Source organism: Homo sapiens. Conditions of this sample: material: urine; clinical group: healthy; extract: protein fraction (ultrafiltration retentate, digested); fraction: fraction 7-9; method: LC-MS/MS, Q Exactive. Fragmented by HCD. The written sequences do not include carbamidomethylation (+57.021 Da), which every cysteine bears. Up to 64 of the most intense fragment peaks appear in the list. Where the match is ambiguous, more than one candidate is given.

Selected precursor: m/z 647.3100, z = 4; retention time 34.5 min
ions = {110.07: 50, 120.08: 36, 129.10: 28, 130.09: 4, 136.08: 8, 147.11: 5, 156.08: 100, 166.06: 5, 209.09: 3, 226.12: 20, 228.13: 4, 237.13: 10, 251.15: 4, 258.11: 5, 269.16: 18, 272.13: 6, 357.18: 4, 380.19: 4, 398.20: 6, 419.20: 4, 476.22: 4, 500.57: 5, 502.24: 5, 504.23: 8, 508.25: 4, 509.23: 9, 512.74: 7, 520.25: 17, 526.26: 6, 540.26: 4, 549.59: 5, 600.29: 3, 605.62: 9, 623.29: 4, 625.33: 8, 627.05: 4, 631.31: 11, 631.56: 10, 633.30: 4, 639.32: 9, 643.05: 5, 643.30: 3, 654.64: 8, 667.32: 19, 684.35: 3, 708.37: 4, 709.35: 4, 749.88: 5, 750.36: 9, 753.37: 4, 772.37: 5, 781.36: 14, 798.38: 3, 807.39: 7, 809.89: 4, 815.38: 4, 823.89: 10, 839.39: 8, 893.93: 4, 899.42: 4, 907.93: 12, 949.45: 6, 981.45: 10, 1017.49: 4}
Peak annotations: 156.08 (y1 +H) | 269.16 (y2 +L) | 398.20 (y3 +E) | 526.26 (y4 +Q) | 625.33 (y5 +V) | 772.37 (y6 +M(ox)) | 753.37 (y12 2+) | 839.39 (y14 2+ +DG) | 272.13 (b2 +RD) | 419.20 (b3 +F) | 520.25 (b4 +T) | 667.32 (b5 +F) | 781.36 (b6 +N) | 512.74 (b8 2+ +KD) | 750.36 (b12 2+) | 500.57 (b12 3+) | 823.89 (b13 2+ +F) | 549.59 (b13 3+) | 907.93 (b15 2+ +PA) | 605.62 (b15 3+) | 981.45 (b16 2+ +M(ox)) | 654.64 (b16 3+) | 251.15 (y2-H2O) | 380.19 (y3-H2O) | 508.25 (y4-H2O) | 509.23 (y4-NH3) | 708.37 (y6-CH4SO) | 807.39 (y14-CH4SO 2+) | 502.24 (b4-H2O) | 504.23 (b8-NH3 2+) | 815.38 (b13-NH3 2+) | 899.42 (b15-NH3 2+) | 639.32 (a5) | 631.31 (precursor-CH4SO 4+) | 643.05 (precursor-NH3 4+) | 228.13 (int VQ) | 258.11 (int QE) | 357.18 (int VQE) | 476.22 (int DGFR) | 110.07 (Imm-H) | 120.08 (Imm-F) | 631.56 (precursor-CH4SO 4+ iso1) | 643.30 (precursor-NH3 4+ iso1)
Assignment: RDFTFNKDGFRDFPAM(ox)VQELH
How sure: secure
Modifications: oxidation on M16
Molecular formula: C116H168N32O34S
Error: -0.5 ppm
Explained intensity: 78%
Protein match: Lysosomal alpha-glucosidase (GAA, P10253)
Taxon: Homo sapiens